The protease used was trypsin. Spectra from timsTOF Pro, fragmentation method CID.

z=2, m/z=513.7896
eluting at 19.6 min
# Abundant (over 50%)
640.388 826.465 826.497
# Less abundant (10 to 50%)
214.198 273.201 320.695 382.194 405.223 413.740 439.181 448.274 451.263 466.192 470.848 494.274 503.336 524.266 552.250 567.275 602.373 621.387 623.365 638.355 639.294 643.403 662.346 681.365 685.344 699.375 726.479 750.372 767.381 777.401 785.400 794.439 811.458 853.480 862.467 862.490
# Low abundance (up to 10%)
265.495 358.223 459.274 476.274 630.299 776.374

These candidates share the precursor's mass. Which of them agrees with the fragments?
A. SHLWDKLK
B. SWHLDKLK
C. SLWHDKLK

C fits best.

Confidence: 0.99
Ion assignments: 320.695 -> y5^2 | 405.223 -> y6-17^2 | 413.740 -> y6^2 | 494.274 -> internal-HDKL | 524.266 -> b4 | 567.275 -> internal-WHDK | 639.294 -> b5 | 640.388 -> y5 | 826.465 -> y6 | 862.467 -> b7-18